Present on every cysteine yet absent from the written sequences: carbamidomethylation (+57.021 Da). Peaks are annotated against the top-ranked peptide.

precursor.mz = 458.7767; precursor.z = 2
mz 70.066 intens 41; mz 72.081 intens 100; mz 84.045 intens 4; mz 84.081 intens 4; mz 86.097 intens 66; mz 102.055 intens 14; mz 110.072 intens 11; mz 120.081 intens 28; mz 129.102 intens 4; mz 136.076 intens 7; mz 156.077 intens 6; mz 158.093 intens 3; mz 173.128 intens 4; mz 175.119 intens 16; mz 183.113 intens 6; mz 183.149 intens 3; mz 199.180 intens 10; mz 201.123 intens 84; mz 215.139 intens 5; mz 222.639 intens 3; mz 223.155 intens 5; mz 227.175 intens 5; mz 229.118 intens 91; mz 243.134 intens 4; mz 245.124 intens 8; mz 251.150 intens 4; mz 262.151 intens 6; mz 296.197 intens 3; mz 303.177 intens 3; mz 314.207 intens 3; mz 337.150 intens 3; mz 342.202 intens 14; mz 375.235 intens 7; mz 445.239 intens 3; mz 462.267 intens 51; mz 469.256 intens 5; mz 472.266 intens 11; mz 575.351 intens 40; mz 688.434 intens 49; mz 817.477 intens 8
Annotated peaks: 175.12 = y1 | 262.15 = y2 | 375.24 = y3 | 462.27 = y4 | 575.35 = y5 | 688.43 = y6 | 817.48 = y7 | 229.12 = b2 | 342.20 = b3 | 158.09 = y1-NH3 | 245.12 = y2-NH3 | 445.24 = y4-NH3 | 201.12 = a2 | 314.21 = a3 | 199.18 = internal-LL-CO | 215.14 = internal-EL-CO | 227.18 = internal-LL | 243.13 = internal-EL | 72.08 = Imm-V | 84.05 = Imm-E-H2O | 86.10 = Imm-L/I | 102.06 = Imm-E
Likeliest peptide: VELLSLSR
P(correct): 0.99
Modifications: none; Formula: C40H73N11O13; Theoretical neutral mass: 915.5389 Da; Precursor error: -0.1 ppm; Backbone bonds with an ion: 7 of 7; From protein: DEP domain-containing protein (zgc:152951, A0A8C4DD34); Residues: 287-294; Order not shown by the fragments: none

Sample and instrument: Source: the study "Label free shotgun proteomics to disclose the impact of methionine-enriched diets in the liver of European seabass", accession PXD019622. The specimen is from Dicentrarchus labrax. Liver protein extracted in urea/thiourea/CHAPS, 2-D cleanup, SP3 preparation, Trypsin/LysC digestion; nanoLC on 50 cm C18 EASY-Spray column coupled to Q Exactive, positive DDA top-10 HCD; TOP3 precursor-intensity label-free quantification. The sample: material: liver; time: 85 days of feeding. Proteolysis was carried out with trypsin. Which instrument? Q Exactive.